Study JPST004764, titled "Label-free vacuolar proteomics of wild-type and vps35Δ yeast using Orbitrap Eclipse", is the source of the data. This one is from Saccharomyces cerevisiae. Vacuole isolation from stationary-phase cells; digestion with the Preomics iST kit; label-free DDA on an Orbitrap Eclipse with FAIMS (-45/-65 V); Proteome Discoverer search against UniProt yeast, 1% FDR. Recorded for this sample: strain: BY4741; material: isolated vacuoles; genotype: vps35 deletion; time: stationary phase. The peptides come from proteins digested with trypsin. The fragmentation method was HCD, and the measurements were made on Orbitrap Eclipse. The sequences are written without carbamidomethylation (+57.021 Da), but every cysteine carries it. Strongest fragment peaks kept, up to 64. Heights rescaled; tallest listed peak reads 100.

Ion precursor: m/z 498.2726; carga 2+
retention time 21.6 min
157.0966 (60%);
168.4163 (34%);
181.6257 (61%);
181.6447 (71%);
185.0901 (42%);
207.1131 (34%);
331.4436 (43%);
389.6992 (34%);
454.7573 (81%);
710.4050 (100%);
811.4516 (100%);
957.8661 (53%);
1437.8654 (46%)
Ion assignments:
y6: 710.4050
y7: 811.4516
y8++: 454.7573
b2: 185.0901
a2: 157.0966
Sequence: SPTSSIYLK (strong, 90%)
PTMs: none
Elemental formula: C45H74N10O15
Theoretical neutral mass: 994.5335 Da
Precursor error: -2.9 ppm
Intensity explained: 50%
Protein: AP-2 complex subunit alpha (APL3, P38065)